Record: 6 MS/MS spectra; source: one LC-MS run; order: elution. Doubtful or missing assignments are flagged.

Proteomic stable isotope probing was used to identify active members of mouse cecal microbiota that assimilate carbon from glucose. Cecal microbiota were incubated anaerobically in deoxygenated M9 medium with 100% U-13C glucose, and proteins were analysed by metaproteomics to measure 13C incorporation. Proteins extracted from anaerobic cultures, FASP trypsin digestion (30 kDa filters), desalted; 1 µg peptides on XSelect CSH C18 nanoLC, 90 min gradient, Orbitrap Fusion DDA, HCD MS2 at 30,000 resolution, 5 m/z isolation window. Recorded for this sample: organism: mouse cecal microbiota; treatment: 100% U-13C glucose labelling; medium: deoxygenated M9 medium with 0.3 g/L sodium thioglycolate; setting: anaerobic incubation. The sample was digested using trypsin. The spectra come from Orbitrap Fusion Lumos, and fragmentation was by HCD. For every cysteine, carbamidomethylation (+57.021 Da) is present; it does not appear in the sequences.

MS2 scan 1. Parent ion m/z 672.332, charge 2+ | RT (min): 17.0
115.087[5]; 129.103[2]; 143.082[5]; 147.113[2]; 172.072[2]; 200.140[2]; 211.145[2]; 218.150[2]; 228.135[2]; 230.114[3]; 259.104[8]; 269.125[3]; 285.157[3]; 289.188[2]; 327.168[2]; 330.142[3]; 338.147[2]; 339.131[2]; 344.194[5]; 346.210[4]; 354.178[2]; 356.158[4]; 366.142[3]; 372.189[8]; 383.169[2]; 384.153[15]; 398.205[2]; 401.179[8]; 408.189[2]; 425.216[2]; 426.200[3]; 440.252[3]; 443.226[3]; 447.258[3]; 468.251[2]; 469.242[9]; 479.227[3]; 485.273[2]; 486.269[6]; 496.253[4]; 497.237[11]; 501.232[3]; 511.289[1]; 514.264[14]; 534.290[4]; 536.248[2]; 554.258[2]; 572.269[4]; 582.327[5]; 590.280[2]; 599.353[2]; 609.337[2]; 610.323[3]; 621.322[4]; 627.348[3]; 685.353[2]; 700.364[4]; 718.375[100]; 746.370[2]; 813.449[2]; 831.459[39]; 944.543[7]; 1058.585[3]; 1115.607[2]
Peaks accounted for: no ion series assigned
Call: not identified
A peptide near this m/z would explain some peaks: AASGNIIPSSTGAAK (2+), giving b2 143.082, y1 147.113, y2 218.150, b3 230.114, y3 289.188, y4 346.210, b5 401.179, y5 447.258, b6 514.264, y6 534.290, y7 621.322, b7 627.348, y8 718.375, y9 831.459, y10 944.543, y11 1058.585, y12 1115.607

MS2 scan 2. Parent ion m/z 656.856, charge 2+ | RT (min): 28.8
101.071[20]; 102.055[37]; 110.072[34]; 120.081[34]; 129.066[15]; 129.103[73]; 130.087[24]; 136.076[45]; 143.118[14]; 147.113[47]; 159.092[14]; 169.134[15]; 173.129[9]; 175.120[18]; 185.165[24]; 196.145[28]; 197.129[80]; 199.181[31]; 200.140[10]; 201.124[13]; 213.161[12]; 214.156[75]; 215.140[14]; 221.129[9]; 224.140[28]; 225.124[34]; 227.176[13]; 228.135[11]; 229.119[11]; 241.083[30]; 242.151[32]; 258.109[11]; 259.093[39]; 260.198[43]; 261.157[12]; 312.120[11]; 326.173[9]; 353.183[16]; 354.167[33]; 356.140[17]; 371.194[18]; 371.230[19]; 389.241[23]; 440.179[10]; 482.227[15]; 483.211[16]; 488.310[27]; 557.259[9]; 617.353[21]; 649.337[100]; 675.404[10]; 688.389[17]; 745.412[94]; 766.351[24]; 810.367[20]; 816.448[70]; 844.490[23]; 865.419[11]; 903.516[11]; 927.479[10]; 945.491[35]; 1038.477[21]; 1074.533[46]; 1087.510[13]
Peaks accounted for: no ion series assigned
Call: no reliable match

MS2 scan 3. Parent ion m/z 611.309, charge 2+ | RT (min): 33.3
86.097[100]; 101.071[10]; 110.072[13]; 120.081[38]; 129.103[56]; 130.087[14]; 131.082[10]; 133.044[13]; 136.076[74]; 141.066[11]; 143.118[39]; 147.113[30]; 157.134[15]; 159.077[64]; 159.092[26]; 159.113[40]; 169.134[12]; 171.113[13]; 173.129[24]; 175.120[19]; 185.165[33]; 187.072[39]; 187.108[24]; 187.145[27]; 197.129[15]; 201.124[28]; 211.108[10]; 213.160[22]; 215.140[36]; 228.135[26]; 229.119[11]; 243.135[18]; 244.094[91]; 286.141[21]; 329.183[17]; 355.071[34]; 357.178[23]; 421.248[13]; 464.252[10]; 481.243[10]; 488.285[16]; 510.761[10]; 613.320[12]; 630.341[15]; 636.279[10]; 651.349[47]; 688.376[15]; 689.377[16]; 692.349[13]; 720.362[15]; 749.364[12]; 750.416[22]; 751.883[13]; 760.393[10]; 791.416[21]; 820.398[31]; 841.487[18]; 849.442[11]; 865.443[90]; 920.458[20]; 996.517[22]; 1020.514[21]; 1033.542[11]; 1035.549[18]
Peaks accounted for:
86.097 imm. L/I
101.071 imm. Q
129.103 y1-H2O
130.087 y1-NH3
136.076 imm. Y
147.113 y1
159.077 a2
187.072 b2
244.094 b3
329.183 a4
357.178 b4
865.443 y7
1035.549 y9
Call: DAGLNVYDQVK
P(correct): 50%

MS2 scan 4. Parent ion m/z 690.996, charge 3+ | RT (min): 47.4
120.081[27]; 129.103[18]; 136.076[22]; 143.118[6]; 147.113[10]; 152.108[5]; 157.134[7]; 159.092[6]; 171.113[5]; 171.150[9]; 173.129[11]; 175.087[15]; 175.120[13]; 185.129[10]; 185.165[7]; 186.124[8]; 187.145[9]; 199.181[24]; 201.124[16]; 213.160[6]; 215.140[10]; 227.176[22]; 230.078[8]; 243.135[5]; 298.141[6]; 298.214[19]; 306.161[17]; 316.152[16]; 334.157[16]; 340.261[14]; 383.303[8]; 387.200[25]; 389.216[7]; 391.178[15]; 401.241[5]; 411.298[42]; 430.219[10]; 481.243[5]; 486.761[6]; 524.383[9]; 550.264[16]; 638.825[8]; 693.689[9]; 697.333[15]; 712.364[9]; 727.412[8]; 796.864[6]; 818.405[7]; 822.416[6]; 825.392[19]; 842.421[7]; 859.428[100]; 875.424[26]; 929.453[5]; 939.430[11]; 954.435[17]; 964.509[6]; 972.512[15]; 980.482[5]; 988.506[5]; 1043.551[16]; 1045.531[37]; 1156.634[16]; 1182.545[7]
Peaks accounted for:
136.076 imm. Y
175.120 y1
230.078 b2
712.364 y13 2+
825.392 b16-NH3 2+
842.421 y15 2+
Call: NDGTPYPAILVTTADHDDR
P(correct): 65%
Looks chimeric with: FWGLGGDGTVGANK (2+), giving y1 147.113, b2 334.157, y4 389.216, b3 391.178, y9 818.405, y10 875.424, y11 988.506, y12 1045.531

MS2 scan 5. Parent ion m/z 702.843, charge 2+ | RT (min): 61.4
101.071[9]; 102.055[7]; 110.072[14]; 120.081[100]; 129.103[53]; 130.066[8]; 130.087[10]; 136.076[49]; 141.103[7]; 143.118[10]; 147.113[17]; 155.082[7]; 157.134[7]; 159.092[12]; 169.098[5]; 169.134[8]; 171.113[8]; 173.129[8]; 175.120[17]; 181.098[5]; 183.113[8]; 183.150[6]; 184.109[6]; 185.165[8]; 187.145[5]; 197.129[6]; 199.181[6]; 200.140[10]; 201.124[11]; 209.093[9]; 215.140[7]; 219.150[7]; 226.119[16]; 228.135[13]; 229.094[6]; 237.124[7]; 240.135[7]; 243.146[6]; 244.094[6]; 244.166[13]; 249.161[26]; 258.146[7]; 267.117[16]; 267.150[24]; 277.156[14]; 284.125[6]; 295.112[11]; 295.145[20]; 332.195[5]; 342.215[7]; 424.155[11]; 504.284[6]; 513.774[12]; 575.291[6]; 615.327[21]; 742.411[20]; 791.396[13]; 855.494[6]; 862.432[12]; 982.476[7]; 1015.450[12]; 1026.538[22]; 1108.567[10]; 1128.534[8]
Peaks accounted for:
101.071 imm. Q
120.081 imm. F
136.076 imm. Y
175.120 y1
249.161 a2
277.156 b2
1015.450 y8
1128.534 y9
Call: YLISTFDFQDR
P(correct): 45%

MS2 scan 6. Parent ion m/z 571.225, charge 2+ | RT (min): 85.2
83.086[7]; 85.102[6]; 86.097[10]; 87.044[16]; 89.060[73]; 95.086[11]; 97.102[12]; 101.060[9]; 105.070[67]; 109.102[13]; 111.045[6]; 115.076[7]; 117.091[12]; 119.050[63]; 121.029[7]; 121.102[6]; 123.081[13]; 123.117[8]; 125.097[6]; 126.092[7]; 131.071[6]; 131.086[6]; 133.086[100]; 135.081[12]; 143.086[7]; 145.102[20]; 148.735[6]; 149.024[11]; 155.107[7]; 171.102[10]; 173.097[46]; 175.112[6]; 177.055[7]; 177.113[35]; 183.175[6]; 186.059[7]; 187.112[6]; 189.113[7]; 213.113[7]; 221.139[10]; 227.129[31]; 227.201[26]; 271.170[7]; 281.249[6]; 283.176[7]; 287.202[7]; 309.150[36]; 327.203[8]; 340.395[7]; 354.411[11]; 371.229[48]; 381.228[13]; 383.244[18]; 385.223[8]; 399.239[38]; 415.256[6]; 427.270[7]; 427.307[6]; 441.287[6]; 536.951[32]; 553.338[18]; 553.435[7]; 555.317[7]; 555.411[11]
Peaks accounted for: no ion series assigned
Call: none found